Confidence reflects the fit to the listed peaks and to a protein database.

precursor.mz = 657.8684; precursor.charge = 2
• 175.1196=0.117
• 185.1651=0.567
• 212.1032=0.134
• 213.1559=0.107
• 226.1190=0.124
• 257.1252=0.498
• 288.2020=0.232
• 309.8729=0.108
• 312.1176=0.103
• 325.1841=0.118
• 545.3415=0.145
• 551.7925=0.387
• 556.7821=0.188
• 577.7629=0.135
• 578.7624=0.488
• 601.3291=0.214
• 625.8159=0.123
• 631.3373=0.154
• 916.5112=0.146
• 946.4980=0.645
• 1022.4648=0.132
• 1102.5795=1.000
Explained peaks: 175.1196 (y1), 288.2020 (y2), 545.3415 (y4), 916.5112 (y7), 1102.5795 (y9), 551.7925 (y9++), 601.3291 (y10++), 185.1651 (a2)
Potential peptides: {"LVGEEEIKELR": 0.99}
Chemical formula: C57H99N15O20
Mass error: +2.4 ppm
Cleavages seen: 6 of 10
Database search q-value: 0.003
From protein: Glutamate synthase [NADPH] large chain (gltB, O67512)
Species: Aquifex aeolicus
Residues whose order the peaks leave open: G3-E4, E5-I7, K8-E9

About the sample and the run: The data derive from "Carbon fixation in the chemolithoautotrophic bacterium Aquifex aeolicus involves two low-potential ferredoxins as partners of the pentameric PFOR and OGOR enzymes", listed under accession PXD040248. Organism(s): Aquifex aeolicus. Recorded for this sample: strain: VF5; material: cells; medium: SME mineral medium with H2/CO2 and thiosulfate; time: late exponential phase; extract: soluble fraction. Protein cleavage by trypsin. Fragmentation: HCD; instrument: Q Exactive.